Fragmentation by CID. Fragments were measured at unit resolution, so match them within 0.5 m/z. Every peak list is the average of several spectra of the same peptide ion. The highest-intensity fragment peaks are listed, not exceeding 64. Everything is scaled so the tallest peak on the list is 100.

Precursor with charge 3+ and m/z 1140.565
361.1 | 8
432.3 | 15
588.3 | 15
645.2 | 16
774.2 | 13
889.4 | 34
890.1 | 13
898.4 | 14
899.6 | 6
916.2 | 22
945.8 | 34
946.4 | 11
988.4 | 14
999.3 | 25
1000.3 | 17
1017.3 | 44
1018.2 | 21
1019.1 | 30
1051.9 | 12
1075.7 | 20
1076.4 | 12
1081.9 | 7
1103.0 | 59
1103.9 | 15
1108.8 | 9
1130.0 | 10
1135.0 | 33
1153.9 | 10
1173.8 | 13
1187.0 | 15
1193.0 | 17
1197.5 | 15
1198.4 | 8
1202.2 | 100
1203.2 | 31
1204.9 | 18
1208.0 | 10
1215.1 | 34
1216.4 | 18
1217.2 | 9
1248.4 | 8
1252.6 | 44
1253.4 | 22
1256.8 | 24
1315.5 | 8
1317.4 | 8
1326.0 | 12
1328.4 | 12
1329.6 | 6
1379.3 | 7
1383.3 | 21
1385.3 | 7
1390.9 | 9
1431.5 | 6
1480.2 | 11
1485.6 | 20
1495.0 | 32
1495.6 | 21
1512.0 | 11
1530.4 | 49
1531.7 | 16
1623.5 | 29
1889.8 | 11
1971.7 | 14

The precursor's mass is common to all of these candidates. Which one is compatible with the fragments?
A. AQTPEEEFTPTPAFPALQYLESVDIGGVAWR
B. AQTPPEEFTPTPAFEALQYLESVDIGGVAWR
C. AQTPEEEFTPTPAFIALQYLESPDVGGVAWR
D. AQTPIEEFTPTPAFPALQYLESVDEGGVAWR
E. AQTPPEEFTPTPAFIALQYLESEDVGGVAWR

(D)
Tally of matched b and y ions: 7 for A, 6 for B, 7 for C, 25 for D and 9 for E.

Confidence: 99%
Peak labels: y2 (361.1), y5 (588.3), y6 (645.2), y7 (774.2), y8 (889.4), b8 (916.2), y17(2+) (945.8), y9 (988.4), b9-H2O (999.3), b9 (1017.3), b9 iso1 (1018.2), y18(2+) (1019.1), b19(2+) (1051.9), y20(2+) (1103.0), b20(2+) (1108.8), y21(2+) (1153.9), y22-H2O(2+) (1193.0), b11-H2O (1197.5), y22(2+) (1202.2), b11 (1215.1), b22(2+) (1216.4), y23(2+) (1252.6), y12 (1317.4), y24(2+) (1326.0), b25-H2O(2+) (1379.3), b13 (1383.3), y25(2+) (1390.9), b28-H2O(2+) (1485.6), b28(2+) (1495.0), y27(2+) (1512.0), b29(2+) or b14 (1530.4), b30(2+) (1623.5), y17 (1889.8)